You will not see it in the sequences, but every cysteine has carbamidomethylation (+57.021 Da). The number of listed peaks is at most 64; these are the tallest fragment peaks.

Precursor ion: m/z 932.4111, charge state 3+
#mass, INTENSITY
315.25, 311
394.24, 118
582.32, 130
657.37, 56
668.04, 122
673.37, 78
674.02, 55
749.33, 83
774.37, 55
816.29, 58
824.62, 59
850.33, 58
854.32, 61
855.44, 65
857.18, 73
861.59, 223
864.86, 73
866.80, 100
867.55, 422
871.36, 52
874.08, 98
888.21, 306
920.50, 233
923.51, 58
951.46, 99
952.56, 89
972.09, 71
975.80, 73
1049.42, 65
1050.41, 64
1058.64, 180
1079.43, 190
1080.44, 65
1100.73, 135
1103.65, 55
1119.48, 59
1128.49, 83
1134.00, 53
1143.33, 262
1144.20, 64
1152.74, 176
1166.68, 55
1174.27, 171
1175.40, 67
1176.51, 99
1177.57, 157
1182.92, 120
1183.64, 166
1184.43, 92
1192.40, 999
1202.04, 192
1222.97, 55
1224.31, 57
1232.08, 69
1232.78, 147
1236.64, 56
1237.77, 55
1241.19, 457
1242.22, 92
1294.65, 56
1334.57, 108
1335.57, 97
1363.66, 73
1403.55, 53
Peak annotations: {"y(3) +PAK": 315.25, "y(6) +PAV": 582.32, "y(7) +S[Phospho]": 749.33, "y(9) +NW": 1049.42, "y(12) +PST": 1334.57, "y(12)++": 668.04, "b(4)": 394.24, "b(10)": 1079.43, "b(11) +S": 1166.68, "b(12) +Q": 1294.65, "b(22)++": 1241.19, "y(13)-H3PO4": 1403.55, "y(18)-H3PO4++": 972.09, "b(7)-H3PO4": 657.37, "b(13)-H3PO4": 1363.66, "b(15)-H3PO4++": 774.37, "b(16)-H2O++": 864.86, "b(19)-H3PO4++": 1058.64, "b(22)-H2O++": 1232.08, "b(16)++ or y(16)-H3PO4++": 874.08, "b(9) or y(9)-H3PO4": 951.46, "y(21)-H3PO4++ or y(20)++": 1152.74, "b(21)-NH3++ or b(21)-H2O++": 1182.92, "b(22)-H3PO4++ or y(21)-H2O++": 1192.40, "b(10) 13C": 1080.44, "y(12) 13C": 1335.57}
Peptide candidates: {"KPPAPPS[Phospho]PVQSQS[Phospho]PSTNWS[Phospho]PAVPAK": 0.80, "KPPAPPS[Phospho]PVQS[Phospho]QSPSTNWS[Phospho]PAVPAK": 0.05, "KPPAPPSPVQS[Phospho]QS[Phospho]PSTNWS[Phospho]PAVPAK": 0.05}
The site of the modification is ambiguous.
Protein match: Serine/arginine repetitive matrix protein 1 (Srrm1, Q52KI8) | Location: 804-828 | Neutral mass: 2794.211 Da

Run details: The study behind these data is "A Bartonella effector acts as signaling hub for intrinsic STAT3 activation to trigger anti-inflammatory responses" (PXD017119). Species sampled: Mus musculus. Reduction/alkylation, Lys-C and trypsin digestion, C18 desalting, TiO2 phosphopeptide enrichment, LC-MS/MS on LTQ Orbitrap Elite. Experimental condition: strain: JAWS II; extract: TiO2 phosphopeptide enrichment. Instrument of acquisition: LTQ Orbitrap Elite. Fragment masses are of low resolution, good to about 0.5 m/z.